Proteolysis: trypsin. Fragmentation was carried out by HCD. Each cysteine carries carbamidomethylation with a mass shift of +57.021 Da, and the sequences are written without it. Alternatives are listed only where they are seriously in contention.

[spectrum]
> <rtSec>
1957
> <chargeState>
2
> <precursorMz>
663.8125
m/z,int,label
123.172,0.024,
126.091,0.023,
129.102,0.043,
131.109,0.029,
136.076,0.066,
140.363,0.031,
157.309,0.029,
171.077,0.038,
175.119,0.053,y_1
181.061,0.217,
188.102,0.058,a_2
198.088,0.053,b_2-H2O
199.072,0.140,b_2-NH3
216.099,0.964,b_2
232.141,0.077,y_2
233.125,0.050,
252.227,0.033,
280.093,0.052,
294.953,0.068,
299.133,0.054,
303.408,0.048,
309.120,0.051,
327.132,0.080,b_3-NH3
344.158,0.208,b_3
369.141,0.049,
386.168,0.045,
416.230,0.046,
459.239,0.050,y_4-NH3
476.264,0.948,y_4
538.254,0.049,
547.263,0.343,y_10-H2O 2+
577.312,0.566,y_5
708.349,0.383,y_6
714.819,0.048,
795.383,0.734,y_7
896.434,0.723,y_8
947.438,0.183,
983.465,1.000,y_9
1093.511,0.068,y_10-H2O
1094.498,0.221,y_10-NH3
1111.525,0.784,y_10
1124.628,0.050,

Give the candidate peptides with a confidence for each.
{"SQQSTSMTPFGR": 0.99}

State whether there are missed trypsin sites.
Count: 0.

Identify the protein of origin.
Zinc finger protein 398 (ZNF398, Q8TD17), residues 300 to 311.

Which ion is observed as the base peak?
The m/z 983.465 peak is y_9, meaning the last 9 residues (STSMTPFGR), charge 1+.

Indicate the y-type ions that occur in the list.
y1, y2, y4, y5, y6, y7, y8, y9 and y10.